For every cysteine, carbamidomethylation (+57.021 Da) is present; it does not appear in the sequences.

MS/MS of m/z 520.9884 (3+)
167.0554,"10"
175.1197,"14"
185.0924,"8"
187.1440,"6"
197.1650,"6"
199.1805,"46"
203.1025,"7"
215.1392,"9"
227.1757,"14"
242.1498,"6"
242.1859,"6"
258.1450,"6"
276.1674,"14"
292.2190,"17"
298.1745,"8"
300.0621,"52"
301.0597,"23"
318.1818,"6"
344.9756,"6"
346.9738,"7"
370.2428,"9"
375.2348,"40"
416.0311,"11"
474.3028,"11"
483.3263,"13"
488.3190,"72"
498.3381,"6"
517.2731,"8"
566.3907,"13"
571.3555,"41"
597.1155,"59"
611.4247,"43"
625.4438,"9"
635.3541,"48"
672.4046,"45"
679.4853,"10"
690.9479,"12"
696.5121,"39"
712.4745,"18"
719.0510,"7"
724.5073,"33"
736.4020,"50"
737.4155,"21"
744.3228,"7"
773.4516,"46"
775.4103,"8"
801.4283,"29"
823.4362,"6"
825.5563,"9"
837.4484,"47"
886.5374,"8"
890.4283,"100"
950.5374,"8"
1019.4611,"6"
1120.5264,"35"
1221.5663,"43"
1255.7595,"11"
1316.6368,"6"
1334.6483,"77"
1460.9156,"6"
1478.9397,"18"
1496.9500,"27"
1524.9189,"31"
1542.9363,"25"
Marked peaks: 175.1197 -> y1, 276.1674 -> y2, 375.2348 -> y3, 488.3190 -> y4, 635.3541 -> y5, 318.1818 -> y5++, 736.4020 -> y6, 837.4484 -> y7, 950.5374 -> y8, 242.1859 -> b2, 498.3381 -> b5, 611.4247 -> b6, 724.5073 -> b7, 825.5563 -> b8, 571.3555 -> y5-CH4SO, 672.4046 -> y6-CH4SO, 773.4516 -> y7-CH4SO, 886.5374 -> y8-CH4SO, 696.5121 -> a7, 242.1498 -> int. GAI, 370.2428 -> int. LKGA
Best match: KLKGAILTTM[+15.9949]LVTR, very strong
Molecular formula: C69H129N19O19S; Calculated mass: 1559.9433 Da; Precursor error: +0.1 ppm; Intensity explained: 41%; Backbone bonds with an ion: 10 of 13; Source protein: calcium/calmodulin-dependent protein kinase (LOC113063851, A0A6P6M021); Protein positions: 298-311; Precursor neutral mass: 1559.943 Da; Residues whose order the peaks leave open: K1-L2, K3-A5

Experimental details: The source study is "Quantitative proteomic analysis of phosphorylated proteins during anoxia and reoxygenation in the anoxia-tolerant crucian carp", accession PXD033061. The analysed material came from Carassius carassius. Recorded for this sample: material: brain; extract: phosphopeptides (TiO2 enrichment). The protease here was trypsin. Data acquired on Q Exactive.